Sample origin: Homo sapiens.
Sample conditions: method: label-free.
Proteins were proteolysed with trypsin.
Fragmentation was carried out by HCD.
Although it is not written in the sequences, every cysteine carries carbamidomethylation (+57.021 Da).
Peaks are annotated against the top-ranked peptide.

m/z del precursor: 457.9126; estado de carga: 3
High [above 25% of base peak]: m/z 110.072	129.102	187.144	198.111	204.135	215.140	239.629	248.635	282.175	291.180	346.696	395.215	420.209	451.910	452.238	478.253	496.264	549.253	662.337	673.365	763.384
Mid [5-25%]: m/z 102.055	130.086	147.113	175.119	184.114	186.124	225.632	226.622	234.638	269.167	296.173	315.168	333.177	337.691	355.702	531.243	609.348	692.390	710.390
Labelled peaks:
ion	m/z
imm. E	102.055
imm. H	110.072
y1-H2O	129.102
y1-NH3	130.086
y1	147.113
y2-H2O	186.124
int. TI-CO	187.144
b3++	198.111
y2	204.135
int. TI	215.140
b4-H2O++	239.629
b4++	248.635
b5-H2O++	296.173
y3-H2O	315.168
y3	333.177
b6-H2O++	346.696
b6++	355.702
b3	395.215
y4	420.209
prec-H2O+++	451.910
prec-NH3+++	452.238
b4-H2O	478.253
b4	496.264
y5-H2O	531.243
y5	549.253
b5	609.348
y6	662.337
b6-H2O	692.390
b6	710.390
y7	763.384
Top candidate: RTHTITIESEGK
P(correct): 0.70
Could also be: RTHTITIQ(+0.98)SEGK (0.20)
More than one peptide fits the precursor and some of the fragments.